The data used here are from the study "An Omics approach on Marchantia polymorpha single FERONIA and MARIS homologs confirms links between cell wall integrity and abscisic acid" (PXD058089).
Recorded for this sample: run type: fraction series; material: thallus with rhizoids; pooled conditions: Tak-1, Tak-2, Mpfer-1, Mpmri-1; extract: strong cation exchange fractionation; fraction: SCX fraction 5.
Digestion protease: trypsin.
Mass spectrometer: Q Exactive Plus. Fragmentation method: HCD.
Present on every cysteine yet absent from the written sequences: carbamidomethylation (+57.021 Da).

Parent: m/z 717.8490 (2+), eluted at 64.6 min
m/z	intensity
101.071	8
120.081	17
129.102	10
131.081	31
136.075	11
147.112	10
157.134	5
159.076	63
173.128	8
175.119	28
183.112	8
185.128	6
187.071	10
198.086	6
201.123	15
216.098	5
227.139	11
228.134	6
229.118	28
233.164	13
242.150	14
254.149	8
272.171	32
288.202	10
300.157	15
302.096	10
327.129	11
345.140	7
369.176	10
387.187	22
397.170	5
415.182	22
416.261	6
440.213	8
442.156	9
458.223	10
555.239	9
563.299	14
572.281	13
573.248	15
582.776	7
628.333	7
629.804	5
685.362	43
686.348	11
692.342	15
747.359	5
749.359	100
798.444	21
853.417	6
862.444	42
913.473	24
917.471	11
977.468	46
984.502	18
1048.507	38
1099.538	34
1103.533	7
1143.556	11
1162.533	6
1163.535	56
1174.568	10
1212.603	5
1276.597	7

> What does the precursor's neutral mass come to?
1433.683 Da, which is the difference m/z − 1.00728 multiplied by 2.

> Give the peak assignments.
{"175.12": "y1", "288.20": "y2", "416.26": "y3", "563.30": "y4", "692.34": "y5", "749.36": "y6", "862.44": "y7", "977.47": "y8", "1048.51": "y9", "1163.54": "y10", "159.08": "b2", "387.19": "b4", "458.22": "b5", "573.25": "b6", "685.36": "y6-CH4SO", "798.44": "y7-CH4SO", "913.47": "y8-CH4SO", "984.50": "y9-CH4SO", "1099.54": "y10-CH4SO", "629.80": "y11-H2O++", "254.15": "b3-H2O", "369.18": "b4-H2O", "440.21": "b5-H2O", "555.24": "b6-H2O", "131.08": "a2", "157.13": "int AL-CO", "185.13": "int AL", "187.07": "int DA", "201.12": "int LD-CO", "229.12": "int LD", "242.15": "int QL", "300.16": "int ALD", "302.10": "int DAD", "415.18": "int LDAD", "101.07": "immonium Q"}

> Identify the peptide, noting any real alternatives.
SALDADLGEM(+15.99)QLR
P(correct): 0.99

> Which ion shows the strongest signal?
The peak at m/z 749.359 comes from y6, that is, the last 6 residues (GEMQLR), charge 1+.

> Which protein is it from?
DOG1 domain-containing protein (AXG93_4129s1010, A0A176VE34), residues 32 to 44 (shared; other genes: 1).